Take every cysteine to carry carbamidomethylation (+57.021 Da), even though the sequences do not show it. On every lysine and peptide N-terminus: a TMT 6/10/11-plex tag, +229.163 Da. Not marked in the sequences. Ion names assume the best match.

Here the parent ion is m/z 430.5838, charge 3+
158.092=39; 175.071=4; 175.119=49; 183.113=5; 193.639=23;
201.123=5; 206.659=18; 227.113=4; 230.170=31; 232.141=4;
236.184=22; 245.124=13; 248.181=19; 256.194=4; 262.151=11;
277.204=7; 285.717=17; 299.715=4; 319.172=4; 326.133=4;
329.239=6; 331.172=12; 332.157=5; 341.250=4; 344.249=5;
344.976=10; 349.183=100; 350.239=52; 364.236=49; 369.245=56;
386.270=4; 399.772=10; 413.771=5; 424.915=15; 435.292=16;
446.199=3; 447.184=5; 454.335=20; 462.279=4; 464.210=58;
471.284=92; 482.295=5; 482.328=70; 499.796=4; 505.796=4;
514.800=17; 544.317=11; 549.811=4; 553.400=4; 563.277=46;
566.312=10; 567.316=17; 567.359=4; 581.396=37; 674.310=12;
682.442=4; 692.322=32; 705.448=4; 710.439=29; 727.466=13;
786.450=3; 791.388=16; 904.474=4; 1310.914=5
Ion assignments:
m/z 158.09: y1-NH3+
m/z 175.07: internal SS
m/z 175.12: y1+
m/z 193.64: b1++
m/z 230.17: tag ion
m/z 245.12: y2-NH3+
m/z 262.15: y2+
m/z 299.72: b3++
m/z 331.17: y3-H2O+
m/z 332.16: y3-NH3+
m/z 349.18: y3+
m/z 364.24: b4++
m/z 386.27: b1+
m/z 413.77: b5++
m/z 446.20: y4-H2O+
m/z 447.18: y4-NH3+
m/z 462.28: b6-H2O++
m/z 464.21: y4+
m/z 471.28: b6++
m/z 482.33: b2-NH3+
m/z 505.80: b7-H2O++
m/z 514.80: b7++
m/z 563.28: y5+
m/z 581.40: b3-NH3+
m/z 674.31: y6-H2O+
m/z 692.32: y6+
m/z 710.44: b4-NH3+
m/z 727.47: b4+
m/z 791.39: y7+
m/z 904.47: y8+
Top hit: RLVEVDSSR
Match probability: 99%
Next best: n/a
Modified residues: only the fixed ones
Molecular formula: C51[13C]4H97N16[15N]O18
Precursor error: -0.5 ppm
Explained intensity: 67%
Protein: Lamin-B2 (LMNB2, Q03252)
Taxon: Homo sapiens
Residues the ladder does not order: none

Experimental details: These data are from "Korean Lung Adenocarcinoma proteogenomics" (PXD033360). Species: Homo sapiens. Sample conditions: material: lung tissue; clinical group: never-smoker lung adenocarcinoma without EGFR or ALK alteration; extract: tryptic peptides, high-pH reversed-phase fraction, global proteome; fraction: 13. Proteins were cut into peptides with trypsin. Acquisition: HCD on Q Exactive.